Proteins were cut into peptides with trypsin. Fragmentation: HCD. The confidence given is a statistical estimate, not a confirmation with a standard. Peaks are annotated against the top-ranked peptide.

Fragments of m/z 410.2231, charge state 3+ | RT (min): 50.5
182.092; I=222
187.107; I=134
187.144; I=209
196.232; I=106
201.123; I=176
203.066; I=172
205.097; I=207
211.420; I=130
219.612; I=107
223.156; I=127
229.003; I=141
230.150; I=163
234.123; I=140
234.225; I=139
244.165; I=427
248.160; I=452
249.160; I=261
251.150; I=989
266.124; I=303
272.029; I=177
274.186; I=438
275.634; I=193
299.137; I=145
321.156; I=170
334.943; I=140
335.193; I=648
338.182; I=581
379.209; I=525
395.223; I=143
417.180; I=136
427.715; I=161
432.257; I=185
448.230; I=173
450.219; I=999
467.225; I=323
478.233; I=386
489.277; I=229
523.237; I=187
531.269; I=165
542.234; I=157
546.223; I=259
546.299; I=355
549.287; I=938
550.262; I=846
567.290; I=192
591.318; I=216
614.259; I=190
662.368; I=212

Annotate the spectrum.
450.22 → y4+
251.15 → b2+
549.29 → y5+
550.26 → b5-NH3+
335.19 → y3+
379.21 → b3+
248.16 → y2+
266.12 → int. HQ
662.37 → y6+
275.63 → b5-NH3++
567.29 → b5+
448.23 → b4-H2O+
203.07 → int. DS
230.15 → y2-H2O+
223.16 → a2+

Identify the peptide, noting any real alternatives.
#1 LHQSTLVDSTK - firm, 99%